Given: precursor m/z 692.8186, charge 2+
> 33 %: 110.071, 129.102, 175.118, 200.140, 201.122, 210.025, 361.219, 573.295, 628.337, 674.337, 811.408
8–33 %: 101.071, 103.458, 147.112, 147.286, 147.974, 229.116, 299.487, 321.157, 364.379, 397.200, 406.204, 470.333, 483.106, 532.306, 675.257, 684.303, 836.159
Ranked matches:
1. VEDTEHTPDSVR (confidence 0.99)
Share of listed intensity explained: 51%
Cleavages seen: 6 of 11
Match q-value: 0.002
Taxon: Nitrospira moscoviensis
Measured neutral mass: 1383.623 Da
Residues the ladder does not order: V1-E2, D3-E5, P8-D9, S10-V11
Annotation: immonium H at 110.071; y_1 at 175.118; a_2 at 201.122; b_2 at 229.116; y_3 at 361.219; y_7-H2O++ at 397.200; y_7++ at 406.204; y_5 at 573.295; y_6 at 674.337; precursor-NH3++ at 684.303; y_7 at 811.408

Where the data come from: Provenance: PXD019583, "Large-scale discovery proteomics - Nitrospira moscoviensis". Sample source (organism): Nitrospira moscoviensis. The sample: run type: fraction series; strain: M-1; genome: NZ_CP011801.1; material: cells; medium: NOB mineral salts medium with nitrite; setting: membrane bioreactor, steady state; extract: soluble protein fraction, high pH reversed-phase fractionated; fraction: high pH fraction 1. The proteins were cleaved with trypsin. The experiment used Q Exactive as its mass spectrometer.